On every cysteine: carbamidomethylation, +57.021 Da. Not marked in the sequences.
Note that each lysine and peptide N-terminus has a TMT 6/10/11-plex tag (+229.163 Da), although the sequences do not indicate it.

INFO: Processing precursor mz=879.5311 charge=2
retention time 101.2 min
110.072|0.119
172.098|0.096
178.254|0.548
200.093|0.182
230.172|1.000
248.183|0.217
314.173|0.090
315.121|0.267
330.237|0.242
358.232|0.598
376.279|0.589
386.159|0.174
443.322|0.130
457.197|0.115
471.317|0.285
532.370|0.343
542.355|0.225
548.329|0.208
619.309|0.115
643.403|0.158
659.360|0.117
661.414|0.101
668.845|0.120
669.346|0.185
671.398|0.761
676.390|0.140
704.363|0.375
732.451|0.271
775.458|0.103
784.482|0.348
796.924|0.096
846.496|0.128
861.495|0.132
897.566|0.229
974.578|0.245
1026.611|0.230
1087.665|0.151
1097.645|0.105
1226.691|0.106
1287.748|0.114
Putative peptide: QIAEIIEAEGVK (99%)
Mods: only the fixed ones | Calculated mass: 1757.0340 Da | Error: +7.7 ppm | Intensity explained: 66% | Backbone bonds with an ion: 10 of 11 | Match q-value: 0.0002 | Taxon: Desulfitobacterium hafniense | Precursor neutral mass: 1757.048 Da | Order taken from the database: G10-V11
Annotation: {"230.172": "intact tag", "314.173": "internal IAE", "330.237": "a1", "358.232": "b1", "376.279": "y1", "443.322": "a2", "471.317": "b2", "532.370": "y3", "542.355": "b3", "643.403": "y4-H2O", "661.414": "y4", "671.398": "b4", "732.451": "y5", "784.482": "b5", "861.495": "y6", "897.566": "b6", "974.578": "y7", "1026.611": "b7", "1087.665": "y8", "1097.645": "b8", "1226.691": "b9", "1287.748": "y10"}

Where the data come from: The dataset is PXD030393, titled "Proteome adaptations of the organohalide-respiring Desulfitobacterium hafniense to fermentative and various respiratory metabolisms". The sample material stems from Desulfitobacterium hafniense DCB-2. Conditions of this sample: strain: DCB-2; material: cells; extract: OFF-Gel peptide fraction; fraction: 02. enzyme=trypsin. Instrument = Orbitrap Fusion Lumos; fragmentation = HCD.